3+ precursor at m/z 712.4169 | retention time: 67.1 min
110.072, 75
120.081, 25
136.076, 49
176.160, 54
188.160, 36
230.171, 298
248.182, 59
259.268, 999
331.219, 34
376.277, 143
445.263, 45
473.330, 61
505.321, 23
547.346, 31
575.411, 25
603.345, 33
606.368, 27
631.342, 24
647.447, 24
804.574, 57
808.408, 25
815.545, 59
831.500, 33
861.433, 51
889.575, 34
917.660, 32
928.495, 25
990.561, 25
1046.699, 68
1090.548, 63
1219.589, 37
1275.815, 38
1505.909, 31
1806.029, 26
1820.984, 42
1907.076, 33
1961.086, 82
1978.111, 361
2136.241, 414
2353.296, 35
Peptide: [TMT6plex]-TNWTEIDEIAK[TMT6plex]K[TMT6plex], probability 0.90
Molecular formula: C88[13C]12H162N19[15N]3O28; Monoisotopic mass: 2134.2243 Da; Precursor mass error: +2.2 ppm; Share of listed intensity explained: 22%; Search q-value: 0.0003; Protein match: Inositol-1-monophosphatase (suhB, Q45499); Position in protein: 2-13; Organism: Bacillus subtilis; Neutral mass: 2134.229 Da; Stretches of unproven order: T4-E5, I6-D7, A10-K11
Fragment annotation: whole tag (230.171); b1 (331.219); y1 (376.277); b2 (445.263); a3 (603.345); b3 (631.342); y3 (804.574); b5 (861.433); y4 (917.660); y5 (1046.699)

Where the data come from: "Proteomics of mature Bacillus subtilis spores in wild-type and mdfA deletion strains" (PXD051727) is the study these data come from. Species of origin: Bacillus subtilis PY79. The sample: strain: PY79; material: mature spores; extract: high pH reversed-phase peptide fraction; fraction: 4. The protease used was trypsin. Acquired on Orbitrap Fusion.